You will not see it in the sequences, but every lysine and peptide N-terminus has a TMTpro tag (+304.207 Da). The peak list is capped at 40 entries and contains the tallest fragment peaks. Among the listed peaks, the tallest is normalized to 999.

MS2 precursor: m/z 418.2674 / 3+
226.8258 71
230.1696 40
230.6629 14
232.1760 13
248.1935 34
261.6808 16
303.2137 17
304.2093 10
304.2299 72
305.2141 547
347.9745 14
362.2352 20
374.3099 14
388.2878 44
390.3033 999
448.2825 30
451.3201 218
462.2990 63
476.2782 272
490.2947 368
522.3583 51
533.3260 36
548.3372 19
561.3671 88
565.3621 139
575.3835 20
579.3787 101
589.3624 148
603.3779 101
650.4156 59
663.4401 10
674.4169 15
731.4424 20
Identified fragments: 261.6808 y2++ | 305.2141 tag ion | 451.3201 y1 | 462.2990 a2 | 490.2947 b2 | 522.3583 y2 | 561.3671 y3-H2O | 575.3835 a3 | 579.3787 y3 | 603.3779 b3 | 650.4156 y4 | 674.4169 b4 | 731.4424 b5
Candidate sequences:
#1 NALAGAK, confident, 99%
Modified residues: only the fixed ones
Intensity explained: 45%
Measured neutral mass: 1251.780 Da

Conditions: Digestion was done with trypsin. Instrument for these spectra: Orbitrap Fusion Lumos.